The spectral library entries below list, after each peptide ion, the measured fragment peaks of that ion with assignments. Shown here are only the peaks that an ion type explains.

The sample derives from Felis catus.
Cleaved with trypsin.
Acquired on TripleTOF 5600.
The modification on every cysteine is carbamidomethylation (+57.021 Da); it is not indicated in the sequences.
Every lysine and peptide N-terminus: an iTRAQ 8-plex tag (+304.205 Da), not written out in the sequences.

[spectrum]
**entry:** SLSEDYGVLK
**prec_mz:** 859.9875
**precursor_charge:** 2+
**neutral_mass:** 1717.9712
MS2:
1327.743 : 35 "y9"
1268.647 : 35 "b9"
1155.587 : 53 "b8"
1109.582 : 35 "y7-H2O"
1056.504 : 53 "b7"
999.510 : 64 "b6"
850.969 : 55 "parent-H2O++"
836.439 : 53 "b5"
720.479 : 29 "y4"
592.344 : 30 "b3"
564.396 : 82 "y2"
451.315 : 100 "y1"
392.239 : 67 "b1"
305.207 : 48 "cleaved tag"
Conf.: confident, 98%

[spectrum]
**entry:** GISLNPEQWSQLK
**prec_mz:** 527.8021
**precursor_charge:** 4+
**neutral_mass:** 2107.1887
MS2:
998.547 : 5 "b7-NH3"
789.473 : 35 "b5"
779.485 : 8 "y4"
692.455 : 5 "y3"
675.429 : 24 "b4"
674.448 : 6 "y3-H2O"
657.420 : 9 "b4-H2O"
647.432 : 8 "a4"
564.397 : 28 "y2"
562.348 : 56 "b3"
544.341 : 56 "b3-H2O"
534.353 : 11 "a3"
475.314 : 48 "b2"
451.316 : 80 "y1"
447.317 : 30 "a2"
362.232 : 100 "b1"
355.160 : 33 "internal PEQ"
337.150 : 4 "internal PEQ-H2O"
305.211 : 14 "cleaved tag"
258.107 : 4 "internal EQ"
227.103 : 33 "internal PE"
216.098 : 7 "internal SQ"
212.101 : 5 "internal NP"
199.107 : 16 "internal PE-CO"
159.092 : 46 "imm(W)"
101.070 : 5 "imm(Q)"
Conf.: confident, 99%

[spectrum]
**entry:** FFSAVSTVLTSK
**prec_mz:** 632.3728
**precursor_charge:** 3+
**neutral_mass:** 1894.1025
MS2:
1044.562 : 7 "b7"
1026.561 : 16 "b7-H2O"
943.520 : 13 "b6"
925.515 : 18 "b6-H2O"
856.482 : 21 "b5"
851.550 : 5 "y5"
757.417 : 100 "b4"
752.490 : 33 "y4"
739.415 : 12 "b4-H2O"
734.474 : 6 "y4-H2O"
729.422 : 16 "a4"
686.381 : 39 "b3"
668.368 : 58 "b3-H2O"
639.393 : 47 "y3"
599.345 : 29 "b2"
571.353 : 10 "a2"
538.347 : 36 "y2"
452.277 : 44 "b1"
451.317 : 38 "y1"
424.288 : 13 "a1"
215.140 : 6 "internal LT"
201.125 : 6 "internal TV"
173.129 : 8 "internal TV-CO"
Conf.: confident, 99%

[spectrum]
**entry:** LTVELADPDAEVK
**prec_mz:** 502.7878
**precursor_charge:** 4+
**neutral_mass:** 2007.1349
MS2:
1046.579 : 11 "b7"
860.537 : 9 "b5"
750.463 : 9 "y4"
747.451 : 82 "b4"
729.438 : 9 "b4-H2O"
618.407 : 32 "b3"
600.404 : 15 "b3-H2O"
590.404 : 8 "a3"
550.381 : 33 "y2"
519.339 : 54 "b2"
451.313 : 100 "y1"
418.291 : 89 "b1"
390.297 : 14 "a1"
305.209 : 33 "cleaved tag"
284.123 : 30 "internal ADP"
Conf.: confident, 99%

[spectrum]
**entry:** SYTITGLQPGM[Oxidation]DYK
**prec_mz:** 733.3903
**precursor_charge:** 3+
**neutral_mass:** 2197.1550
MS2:
1168.668 : 11 "b8"
1040.583 : 19 "b7"
1030.508 : 15 "y6"
933.470 : 11 "y5"
927.497 : 80 "b6"
909.497 : 29 "b6-H2O"
852.477 : 10 "b5-H2O"
769.440 : 25 "b4"
751.424 : 16 "b4-H2O"
741.440 : 12 "a4"
729.415 : 21 "y3"
656.355 : 100 "b3"
656.328 : 29 "y9-NH3++"
638.341 : 40 "b3-H2O"
628.359 : 10 "a3"
614.375 : 46 "y2"
555.302 : 37 "b2"
527.302 : 8 "a2"
451.318 : 38 "y1"
417.144 : 16 "internal PGM[Oxidation]D"
392.238 : 32 "b1"
305.213 : 9 "cleaved tag"
302.115 : 17 "internal PGM[Oxidation]"
155.080 : 13 "internal PG"
136.075 : 9 "imm(Y)"
Conf.: confident, 99%

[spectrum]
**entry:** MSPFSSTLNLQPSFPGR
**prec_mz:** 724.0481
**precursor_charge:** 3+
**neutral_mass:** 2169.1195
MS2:
1269.634 : 11 "b9"
1042.520 : 13 "b7"
1024.525 : 11 "b7-H2O"
1015.518 : 10 "y9"
923.460 : 11 "b6-H2O"
859.440 : 10 "y16-NH3++"
854.431 : 11 "b5"
788.417 : 10 "y7"
767.407 : 14 "b4"
660.349 : 100 "y6"
523.287 : 33 "b2"
505.272 : 25 "b2-H2O"
436.253 : 22 "b1"
312.167 : 28 "y3-NH3"
175.118 : 65 "y1"
Conf.: confident, 99%